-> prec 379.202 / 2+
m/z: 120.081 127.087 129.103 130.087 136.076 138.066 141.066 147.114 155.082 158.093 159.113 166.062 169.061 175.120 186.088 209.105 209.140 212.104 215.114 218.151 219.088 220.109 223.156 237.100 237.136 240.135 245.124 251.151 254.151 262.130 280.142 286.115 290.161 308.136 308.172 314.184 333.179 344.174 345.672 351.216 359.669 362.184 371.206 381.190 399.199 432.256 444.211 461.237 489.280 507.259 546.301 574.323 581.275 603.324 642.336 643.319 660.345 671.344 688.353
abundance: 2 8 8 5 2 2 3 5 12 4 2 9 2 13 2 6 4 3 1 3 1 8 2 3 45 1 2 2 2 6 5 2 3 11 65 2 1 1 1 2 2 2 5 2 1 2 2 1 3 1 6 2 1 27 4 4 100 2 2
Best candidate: PGGGGGISR (confidence 98%)
Chemical formula: C30H52N12O11
Calculated monoisotopic mass: 756.3879 Da
Share of listed intensity explained: 46%
Bond coverage: 6 of 8
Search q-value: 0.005
Observed mass: 756.389 Da
Fragment assignments: 660.345: y8 | 603.324: y7 | 175.120: y1 | 155.082: b2 | 308.136: b5-H2O | 127.087: a2 | 546.301: y6 | 643.319: y8-NH3 | 158.093: y1-NH3 | 642.336: y8-H2O | 212.104: b3 | 489.280: y5 | 245.124: y2-NH3 | 432.256: y4

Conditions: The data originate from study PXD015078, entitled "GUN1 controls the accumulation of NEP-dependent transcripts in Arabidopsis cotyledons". Sample: Arabidopsis thaliana. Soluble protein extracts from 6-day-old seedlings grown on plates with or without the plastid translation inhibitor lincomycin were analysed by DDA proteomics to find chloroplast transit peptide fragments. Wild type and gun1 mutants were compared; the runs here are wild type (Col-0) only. Sample conditions: strain: Col-0; genotype: wild type; material: seedlings (cotyledons); treatment: lincomycin; time: 6 days after sowing; extract: soluble protein fraction. Proteins were cut into peptides with trypsin. Tandem mass spectra were obtained on Q Exactive.